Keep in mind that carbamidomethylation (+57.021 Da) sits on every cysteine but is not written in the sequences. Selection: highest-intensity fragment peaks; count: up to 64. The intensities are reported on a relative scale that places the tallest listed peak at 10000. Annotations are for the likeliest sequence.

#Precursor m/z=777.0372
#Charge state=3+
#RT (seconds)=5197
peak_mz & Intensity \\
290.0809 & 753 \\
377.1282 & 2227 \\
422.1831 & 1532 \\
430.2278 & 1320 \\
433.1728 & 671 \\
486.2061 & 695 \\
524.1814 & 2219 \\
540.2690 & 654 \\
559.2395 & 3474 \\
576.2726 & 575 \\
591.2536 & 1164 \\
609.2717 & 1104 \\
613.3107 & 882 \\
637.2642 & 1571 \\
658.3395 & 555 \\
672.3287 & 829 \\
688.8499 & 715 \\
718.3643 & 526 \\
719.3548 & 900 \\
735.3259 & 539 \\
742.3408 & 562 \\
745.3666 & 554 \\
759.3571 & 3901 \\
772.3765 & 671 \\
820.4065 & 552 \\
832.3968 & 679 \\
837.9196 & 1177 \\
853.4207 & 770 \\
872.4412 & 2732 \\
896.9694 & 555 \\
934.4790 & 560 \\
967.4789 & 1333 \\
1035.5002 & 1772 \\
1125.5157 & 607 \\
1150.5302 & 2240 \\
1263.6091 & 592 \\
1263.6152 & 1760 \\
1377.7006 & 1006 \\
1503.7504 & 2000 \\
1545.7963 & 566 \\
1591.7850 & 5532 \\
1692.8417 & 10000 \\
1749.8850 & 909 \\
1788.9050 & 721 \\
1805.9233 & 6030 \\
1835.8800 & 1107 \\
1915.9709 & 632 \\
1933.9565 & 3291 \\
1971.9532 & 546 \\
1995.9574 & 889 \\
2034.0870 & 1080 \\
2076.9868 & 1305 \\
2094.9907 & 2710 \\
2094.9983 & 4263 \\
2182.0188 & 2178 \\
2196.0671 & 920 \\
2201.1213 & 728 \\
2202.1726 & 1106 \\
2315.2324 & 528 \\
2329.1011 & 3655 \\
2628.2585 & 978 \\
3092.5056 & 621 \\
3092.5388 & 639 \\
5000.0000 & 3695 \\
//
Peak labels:
y3 +SCR	422.18
y4 +H	559.24
y5 +L	672.33
y6 +S	759.36
y7 +L	872.44
y8 +Y	1035.50
y11(2+) +VLE	688.85
y13 +SQ	1591.79
y14 +T	1692.84
y15 +I	1805.92
y17 +CE	2095.00
y18 +S	2182.02
b4	524.18
b5 +I	637.26
y6-NH3	742.34
y14-H2O(2+)	837.92
y15-NH3	1788.91
y17-H2O	2076.99
b3-H2O	377.13
a5	609.27
precursor	2329.10
internal CE	290.08
internal ITSQ	430.23
Possible sequences:
1. FSCEITSQVLEYLSLHSCR (fairly confident, 95%)
Modifications: only the fixed ones; Calculated monoisotopic mass: 2328.0879 Da; Mass error: +0.8 ppm; Precursor neutral mass: 2328.090 Da; Residues whose order the peaks leave open: C3-E4, S7-Q8, V9-E11, S17-R19

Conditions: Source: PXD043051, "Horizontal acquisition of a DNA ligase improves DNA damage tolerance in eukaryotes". The sample originates from Adineta vaga. Sample conditions: material: whole animal soluble protein extract. Enzyme: trypsin. Spectra were acquired on timsTOF Pro.